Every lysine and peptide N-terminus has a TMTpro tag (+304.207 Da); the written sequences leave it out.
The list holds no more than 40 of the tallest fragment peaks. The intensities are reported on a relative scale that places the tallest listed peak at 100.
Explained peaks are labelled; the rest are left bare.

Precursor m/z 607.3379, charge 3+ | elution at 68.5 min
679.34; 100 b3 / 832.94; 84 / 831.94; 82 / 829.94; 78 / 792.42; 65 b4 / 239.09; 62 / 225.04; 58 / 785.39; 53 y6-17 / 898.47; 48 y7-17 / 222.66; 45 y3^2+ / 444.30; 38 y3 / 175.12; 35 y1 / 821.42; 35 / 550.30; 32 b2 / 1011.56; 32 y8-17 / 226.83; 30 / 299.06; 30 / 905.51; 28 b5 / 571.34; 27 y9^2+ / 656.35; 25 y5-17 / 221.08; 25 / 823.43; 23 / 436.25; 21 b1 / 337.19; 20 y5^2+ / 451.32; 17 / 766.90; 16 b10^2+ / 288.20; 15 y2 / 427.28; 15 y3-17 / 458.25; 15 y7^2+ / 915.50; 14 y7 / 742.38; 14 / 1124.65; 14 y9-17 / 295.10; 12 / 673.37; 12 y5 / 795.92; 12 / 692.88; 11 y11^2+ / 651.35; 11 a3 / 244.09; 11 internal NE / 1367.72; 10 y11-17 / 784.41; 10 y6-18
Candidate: MNELLIENDRLR [moderate, 80%]; else MNELLLENDRLR [very weak, 20%]
The sequence fits with Ile and with Leu.
Measured neutral mass: 1818.992 Da

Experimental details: Sampled organism(s): Bdellovibrio bacteriovorus HD100. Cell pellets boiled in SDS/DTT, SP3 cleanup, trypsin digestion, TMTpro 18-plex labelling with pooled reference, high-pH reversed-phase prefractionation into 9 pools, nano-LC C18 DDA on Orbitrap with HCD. Recorded for this sample: strain: HD100 and K-12 MG1655; material: cell pellet; genotype: wild type; medium: Ca/HEPES buffer. Digestion protease: trypsin. Instrument used: Orbitrap Fusion Lumos.